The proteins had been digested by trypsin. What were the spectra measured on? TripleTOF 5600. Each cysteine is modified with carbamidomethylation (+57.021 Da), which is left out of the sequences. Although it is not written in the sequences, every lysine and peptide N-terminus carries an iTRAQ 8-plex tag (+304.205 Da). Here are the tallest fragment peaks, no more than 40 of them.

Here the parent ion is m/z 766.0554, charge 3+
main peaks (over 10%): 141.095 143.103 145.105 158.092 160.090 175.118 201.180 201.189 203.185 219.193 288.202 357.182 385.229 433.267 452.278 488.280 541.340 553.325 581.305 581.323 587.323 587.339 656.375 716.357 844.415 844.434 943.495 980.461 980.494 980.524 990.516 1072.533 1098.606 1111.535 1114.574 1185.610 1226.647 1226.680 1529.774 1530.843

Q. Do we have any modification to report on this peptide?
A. No.

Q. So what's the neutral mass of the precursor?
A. 2295.144 Da, which is the difference m/z − 1.00728 multiplied by 3.

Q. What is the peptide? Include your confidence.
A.
  FEPSSQMIEVQEGQNLR: 99%

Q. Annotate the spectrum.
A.
| m/z | ion |
|---|---|
| 158.092 | y1-NH3 |
| 175.118 | y1 |
| 288.202 | y2 |
| 452.278 | b1 |
| 553.325 | a2 |
| 581.323 | b2 |
| 587.323 | y5 |
| 716.357 | y6 |
| 844.434 | y7 |
| 943.495 | y8 |
| 980.494 | b6 |
| 1072.533 | y9 |
| 1111.535 | b7 |
| 1185.610 | y10 |